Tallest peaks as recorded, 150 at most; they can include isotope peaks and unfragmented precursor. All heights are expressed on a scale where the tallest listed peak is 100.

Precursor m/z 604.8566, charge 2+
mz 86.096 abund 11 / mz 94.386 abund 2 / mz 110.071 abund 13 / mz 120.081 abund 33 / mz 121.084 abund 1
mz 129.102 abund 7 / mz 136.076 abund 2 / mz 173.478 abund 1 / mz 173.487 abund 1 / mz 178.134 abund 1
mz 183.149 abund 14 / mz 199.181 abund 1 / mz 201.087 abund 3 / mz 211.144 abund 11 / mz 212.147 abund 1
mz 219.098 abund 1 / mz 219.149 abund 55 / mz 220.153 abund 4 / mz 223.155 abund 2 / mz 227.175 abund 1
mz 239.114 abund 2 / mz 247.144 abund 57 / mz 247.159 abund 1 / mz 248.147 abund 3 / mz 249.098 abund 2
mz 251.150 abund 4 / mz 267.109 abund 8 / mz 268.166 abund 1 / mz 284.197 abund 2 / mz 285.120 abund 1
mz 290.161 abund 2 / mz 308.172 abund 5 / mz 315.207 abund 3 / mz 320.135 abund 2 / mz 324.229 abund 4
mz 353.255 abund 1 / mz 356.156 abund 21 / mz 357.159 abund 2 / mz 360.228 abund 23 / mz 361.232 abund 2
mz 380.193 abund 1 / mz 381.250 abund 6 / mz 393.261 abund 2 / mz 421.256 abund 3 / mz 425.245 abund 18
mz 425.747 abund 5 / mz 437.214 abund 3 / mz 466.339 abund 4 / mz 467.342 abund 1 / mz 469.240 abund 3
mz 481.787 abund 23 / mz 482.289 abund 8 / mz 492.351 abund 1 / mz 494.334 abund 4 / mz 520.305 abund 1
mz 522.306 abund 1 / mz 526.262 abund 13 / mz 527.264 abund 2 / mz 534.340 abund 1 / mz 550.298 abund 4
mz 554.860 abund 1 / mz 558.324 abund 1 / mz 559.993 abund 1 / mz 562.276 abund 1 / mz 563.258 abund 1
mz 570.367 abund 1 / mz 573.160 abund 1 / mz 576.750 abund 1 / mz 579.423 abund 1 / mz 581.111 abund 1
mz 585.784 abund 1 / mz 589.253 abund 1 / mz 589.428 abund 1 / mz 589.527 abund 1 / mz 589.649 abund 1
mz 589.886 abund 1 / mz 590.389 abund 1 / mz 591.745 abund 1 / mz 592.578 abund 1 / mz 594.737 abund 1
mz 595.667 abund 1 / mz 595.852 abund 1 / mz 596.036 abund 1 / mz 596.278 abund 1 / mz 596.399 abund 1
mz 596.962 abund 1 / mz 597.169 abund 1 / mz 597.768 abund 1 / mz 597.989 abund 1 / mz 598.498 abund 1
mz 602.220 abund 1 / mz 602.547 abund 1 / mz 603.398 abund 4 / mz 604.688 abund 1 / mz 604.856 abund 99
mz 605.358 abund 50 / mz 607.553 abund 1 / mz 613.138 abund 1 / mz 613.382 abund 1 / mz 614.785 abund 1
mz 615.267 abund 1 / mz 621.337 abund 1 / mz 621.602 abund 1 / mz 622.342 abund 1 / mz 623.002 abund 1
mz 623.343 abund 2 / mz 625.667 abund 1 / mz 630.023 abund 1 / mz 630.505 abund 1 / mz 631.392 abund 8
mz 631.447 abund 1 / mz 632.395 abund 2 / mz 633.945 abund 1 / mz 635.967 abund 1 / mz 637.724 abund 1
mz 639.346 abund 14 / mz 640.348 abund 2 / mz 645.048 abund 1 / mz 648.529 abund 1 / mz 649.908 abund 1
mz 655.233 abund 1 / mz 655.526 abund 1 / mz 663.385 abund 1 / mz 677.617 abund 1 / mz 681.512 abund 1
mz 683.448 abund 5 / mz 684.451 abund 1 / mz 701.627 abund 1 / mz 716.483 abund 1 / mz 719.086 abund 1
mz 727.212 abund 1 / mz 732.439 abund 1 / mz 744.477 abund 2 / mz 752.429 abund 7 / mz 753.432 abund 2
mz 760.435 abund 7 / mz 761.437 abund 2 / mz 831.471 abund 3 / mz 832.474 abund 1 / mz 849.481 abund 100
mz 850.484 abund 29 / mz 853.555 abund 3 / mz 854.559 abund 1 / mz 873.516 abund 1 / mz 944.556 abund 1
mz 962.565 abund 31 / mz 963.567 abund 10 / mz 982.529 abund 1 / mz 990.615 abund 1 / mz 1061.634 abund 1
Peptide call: FVLPLLGLHEA (prob. 99%)
Monoisotopic mass: 1207.6965 Da; Precursor error: +1.8 ppm; Explained intensity: 86%; Bonds covered: 9 of 10; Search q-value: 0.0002; Protein: Transmembrane protein 33 (TMEM33, P57088); Protein positions: 41-51; Organism: Homo sapiens; Observed mass: 1207.699 Da; Order not fixed by the main ion series: E10-A11
Peaks accounted for: 86.096 imm. L/I | 110.071 imm. H | 120.081 imm. F | 121.084 imm. F 13C | 183.149 int. LP-CO | 199.181 int. LL-CO | 201.087 y2-H2O | 211.144 int. LP | 212.147 int. LP 13C | 219.098 y2 | 219.149 a2 | 220.153 a2 13C | 223.155 int. LH-CO | 227.175 int. LL | 239.114 int. HE-CO | 247.144 b2 | 248.147 b2 13C | 249.098 int. HE-H2O | 251.150 int. LH | 267.109 int. HE | 284.197 int. LLG | 308.172 int. GLH | 324.229 int. LPL | 356.156 y3 | 357.159 y3 13C | 360.228 b3 | 361.232 b3 13C | 380.193 int. LHE | 381.250 int. PLLG | 421.256 int. LGLH | 425.245 y8^2+ | 425.747 y8^2+ 13C | 437.214 int. GLHE | 469.240 y4 | 481.787 y9^2+ | 482.289 y9^2+ 13C | 494.334 int. PLLGL | 526.262 y5 | 527.264 y5 13C | 570.367 b5 | 595.852 prec-H2O^2+ | 604.856 prec^2+ | 605.358 prec^2+ 13C | 621.337 y6-H2O | 631.392 int. PLLGLH | 632.395 int. PLLGLH 13C | 639.346 y6 | 640.348 y6 13C | 683.448 b6 | 684.451 b6 13C | 752.429 y7 | 753.432 y7 13C | 831.471 y8-H2O | 832.474 y8-H2O 13C | 849.481 y8 | 850.484 y8 13C | 853.555 b8 | 854.559 b8 13C | 944.556 y9-H2O | 962.565 y9 | 963.567 y9 13C | 990.615 b9 | 1061.634 y10

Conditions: Species: Homo sapiens. Protease: none. How were the spectra acquired? On Orbitrap Fusion, using HCD.